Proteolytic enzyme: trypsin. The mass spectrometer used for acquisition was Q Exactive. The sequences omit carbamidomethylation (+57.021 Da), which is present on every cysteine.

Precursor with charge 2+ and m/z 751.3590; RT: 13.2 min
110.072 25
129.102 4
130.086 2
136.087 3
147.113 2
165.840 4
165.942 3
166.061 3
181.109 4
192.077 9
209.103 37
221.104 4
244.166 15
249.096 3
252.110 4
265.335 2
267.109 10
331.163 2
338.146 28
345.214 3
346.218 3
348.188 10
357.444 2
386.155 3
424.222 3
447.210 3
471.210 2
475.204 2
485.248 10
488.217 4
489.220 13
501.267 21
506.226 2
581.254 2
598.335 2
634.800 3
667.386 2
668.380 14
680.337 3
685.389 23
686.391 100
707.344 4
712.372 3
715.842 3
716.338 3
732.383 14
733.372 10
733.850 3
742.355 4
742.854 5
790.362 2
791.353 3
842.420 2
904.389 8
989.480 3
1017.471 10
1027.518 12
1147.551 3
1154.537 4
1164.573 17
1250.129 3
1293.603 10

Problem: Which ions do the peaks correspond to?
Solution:
  110.072 imm(H)
  129.102 y1-H2O
  130.086 y1-NH3
  147.113 y1
  181.109 a2
  209.103 b2
  249.096 int(HE-H2O)
  252.110 int(HN)
  267.109 int(HE)
  331.163 y3-NH3
  338.146 b3
  348.188 y3
  447.210 a4
  475.204 b4
  485.248 y4
  598.335 y5
  634.800 b11 2+
  712.372 y6
  715.842 y12 2+
  716.338 y12 2+ isotope
  742.355 p-H2O 2+
  742.854 p-NH3 2+
  904.389 b8
  989.480 a9
  1017.471 b9
  1027.518 y9
  1147.551 y10-NH3
  1154.537 b10
  1164.573 y10
  1293.603 y11

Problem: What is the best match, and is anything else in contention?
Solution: AHEHSVENLHNSK, near certain

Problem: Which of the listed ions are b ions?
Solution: b2, b3, b4, b8, b9, b10 and b11.

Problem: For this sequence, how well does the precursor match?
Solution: Using the theoretical m/z of 751.3608, one obtains an error of -2.3 ppm.

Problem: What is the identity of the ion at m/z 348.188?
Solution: Peak m/z 348.188 -> y3: the last 3 residues (NSK), charge 1+.